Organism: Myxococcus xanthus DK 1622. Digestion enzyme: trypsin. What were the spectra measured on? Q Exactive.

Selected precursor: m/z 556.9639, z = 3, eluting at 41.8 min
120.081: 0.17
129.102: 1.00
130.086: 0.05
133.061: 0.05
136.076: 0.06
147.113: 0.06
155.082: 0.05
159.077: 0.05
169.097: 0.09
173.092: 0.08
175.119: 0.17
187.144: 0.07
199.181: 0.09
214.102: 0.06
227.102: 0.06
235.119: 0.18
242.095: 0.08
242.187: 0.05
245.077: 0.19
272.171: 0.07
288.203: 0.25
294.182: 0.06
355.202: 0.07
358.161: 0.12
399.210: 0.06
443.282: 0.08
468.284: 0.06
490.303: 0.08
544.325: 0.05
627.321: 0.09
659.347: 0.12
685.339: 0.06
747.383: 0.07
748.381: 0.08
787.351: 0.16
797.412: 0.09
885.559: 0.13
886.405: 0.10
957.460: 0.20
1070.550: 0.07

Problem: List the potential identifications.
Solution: LKDEIIAVC[+57.0215]SHDLR
Estimated probability: 99%

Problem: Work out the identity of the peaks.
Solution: 175.119 y1; 235.119 b4-NH3^2; 242.187 b2; 288.203 y2; 358.161 int. DEI; 627.321 y5; 787.351 y6; 957.460 y8; 1070.550 y9

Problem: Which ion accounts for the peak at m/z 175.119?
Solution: m/z: 175.119 | Ion: y1 | Description: the last residue (R), charge 1+

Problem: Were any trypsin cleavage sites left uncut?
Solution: 1, namely after K2.

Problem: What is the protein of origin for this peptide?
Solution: histidine kinase (MXAN_4640, Q1D3G7), residues 326 to 339.

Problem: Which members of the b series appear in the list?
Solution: b2.